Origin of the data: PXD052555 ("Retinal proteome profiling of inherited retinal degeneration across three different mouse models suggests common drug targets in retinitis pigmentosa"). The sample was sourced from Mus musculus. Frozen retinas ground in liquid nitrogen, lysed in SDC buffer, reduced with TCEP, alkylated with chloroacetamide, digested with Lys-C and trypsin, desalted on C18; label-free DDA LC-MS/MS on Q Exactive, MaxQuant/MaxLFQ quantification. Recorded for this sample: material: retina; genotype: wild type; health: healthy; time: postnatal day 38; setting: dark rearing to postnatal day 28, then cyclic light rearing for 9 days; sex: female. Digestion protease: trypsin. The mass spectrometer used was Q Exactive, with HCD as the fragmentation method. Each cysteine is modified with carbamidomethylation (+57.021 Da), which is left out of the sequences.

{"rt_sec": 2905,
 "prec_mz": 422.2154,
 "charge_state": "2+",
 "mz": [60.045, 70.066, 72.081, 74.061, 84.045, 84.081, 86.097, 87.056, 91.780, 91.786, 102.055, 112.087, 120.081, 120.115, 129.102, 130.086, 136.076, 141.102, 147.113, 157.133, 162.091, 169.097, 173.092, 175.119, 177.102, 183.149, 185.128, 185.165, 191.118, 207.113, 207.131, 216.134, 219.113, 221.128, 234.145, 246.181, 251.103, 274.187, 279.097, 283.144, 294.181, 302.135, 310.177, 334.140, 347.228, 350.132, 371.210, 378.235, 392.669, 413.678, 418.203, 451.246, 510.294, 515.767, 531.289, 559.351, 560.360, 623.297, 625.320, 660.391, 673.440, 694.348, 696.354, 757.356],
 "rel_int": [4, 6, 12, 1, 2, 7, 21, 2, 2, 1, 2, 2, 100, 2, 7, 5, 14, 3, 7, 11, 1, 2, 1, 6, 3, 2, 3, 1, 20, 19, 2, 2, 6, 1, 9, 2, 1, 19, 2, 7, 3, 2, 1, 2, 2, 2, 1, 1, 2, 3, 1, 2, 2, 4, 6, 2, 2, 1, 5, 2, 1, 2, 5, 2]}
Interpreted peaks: 147.113 is y1 +K; 234.145 is y2 +S; 347.228 is y3 +I; 510.294 is y4 +Y; 625.320 is y5 +D; 696.354 is y6 +A; 219.113 is b2 +FA; 334.140 is b3 +D; 129.102 is y1-H2O; 130.086 is y1-NH3; 216.134 is y2-H2O; 191.118 is a2; 251.103 is int DY-CO; 279.097 is int DY; 350.132 is int ADY; 60.045 is S immonium; 84.081 is K-NH3 immonium; 86.097 is L/I immonium; 120.081 is F immonium; 136.076 is Y immonium
ID: FADYISK
Confidence: 0.99
Modified residues: none
Calculated mass: 842.4174 Da
Precursor mass error: -1.4 ppm
Share of listed intensity explained: 59%
Backbone bonds with an ion: 6 of 6
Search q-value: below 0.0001
From protein: PRA1 family protein 3 (Arl6ip5, Q8R5J9)
Residues: 179-185
Order not shown by the fragments: none